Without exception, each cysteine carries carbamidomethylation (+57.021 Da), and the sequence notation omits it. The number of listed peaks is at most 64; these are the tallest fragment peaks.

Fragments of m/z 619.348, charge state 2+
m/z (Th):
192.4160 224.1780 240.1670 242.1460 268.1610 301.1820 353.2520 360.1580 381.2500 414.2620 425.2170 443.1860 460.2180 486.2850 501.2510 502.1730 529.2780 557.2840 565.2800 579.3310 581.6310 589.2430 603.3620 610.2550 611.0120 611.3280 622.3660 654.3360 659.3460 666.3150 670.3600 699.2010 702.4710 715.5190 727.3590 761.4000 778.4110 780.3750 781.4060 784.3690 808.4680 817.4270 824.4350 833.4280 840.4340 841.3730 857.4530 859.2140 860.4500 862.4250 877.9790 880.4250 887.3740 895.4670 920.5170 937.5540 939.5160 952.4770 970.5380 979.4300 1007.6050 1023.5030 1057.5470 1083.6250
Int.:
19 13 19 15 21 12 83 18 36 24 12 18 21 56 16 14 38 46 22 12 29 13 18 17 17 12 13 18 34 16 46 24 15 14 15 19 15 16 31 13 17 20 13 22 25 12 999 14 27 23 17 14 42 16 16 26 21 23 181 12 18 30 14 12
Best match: GPILPTMNLPGK
Probability correct: 99%
Explained intensity: 58% | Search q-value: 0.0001 | Protein match: K Homology domain-containing protein (PDIGIT_LOCUS5230, A0A9W4XKT4) | Position in protein: 151-162 | Neutral mass: 1236.681 Da
Peaks accounted for: 301.1820 is y3 | 659.3460 is y6 | 857.4530 is y8 | 970.5380 is y9 | 1083.6250 is y10 | 268.1610 is b3 | 381.2500 is b4 | 824.4350 is b8 | 840.4340 is y8-17 | 240.1670 is a3 | 353.2520 is a4 | 460.2180 is int(TMNL)

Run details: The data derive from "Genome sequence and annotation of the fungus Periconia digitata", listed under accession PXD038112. Source species: Periconia digitata. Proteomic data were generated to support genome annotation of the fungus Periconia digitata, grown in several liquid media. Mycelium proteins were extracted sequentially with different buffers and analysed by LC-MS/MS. Conditions of this sample: strain: Y3 (CNCM I-4278); material: mycelium. Protease for the digest: trypsin. Instrument: timsTOF Pro.